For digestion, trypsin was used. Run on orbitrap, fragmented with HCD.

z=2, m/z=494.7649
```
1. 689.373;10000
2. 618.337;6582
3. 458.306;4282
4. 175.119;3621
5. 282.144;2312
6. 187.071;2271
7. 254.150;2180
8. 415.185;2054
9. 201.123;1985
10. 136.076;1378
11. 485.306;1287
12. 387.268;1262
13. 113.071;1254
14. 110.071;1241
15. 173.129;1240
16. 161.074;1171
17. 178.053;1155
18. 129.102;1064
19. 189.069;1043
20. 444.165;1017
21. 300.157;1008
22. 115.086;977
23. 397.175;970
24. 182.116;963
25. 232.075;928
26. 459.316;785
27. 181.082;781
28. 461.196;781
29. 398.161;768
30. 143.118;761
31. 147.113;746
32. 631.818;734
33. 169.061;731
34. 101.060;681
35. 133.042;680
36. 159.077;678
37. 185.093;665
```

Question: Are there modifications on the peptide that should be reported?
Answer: Yes: carbamidomethylation on C5.

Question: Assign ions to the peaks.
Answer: 133.04 is Imm-C(cam); 159.08 is a2; 169.06 is b2-H2O; 175.12 is y1; 187.07 is b2; 232.08 is internal AC[Carbamidomethyl]; 282.14 is b3-H2O; 300.16 is b3; 387.27 is y3; 458.31 is y4; 618.34 is y5; 689.37 is y6

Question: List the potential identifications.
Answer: EGIAC[Carbamidomethyl]AVLR [almost certain, 99%]

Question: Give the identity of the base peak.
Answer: The peak at m/z 689.373 is the ion y6, which here means the last 6 residues (ACAVLR), charge 1+.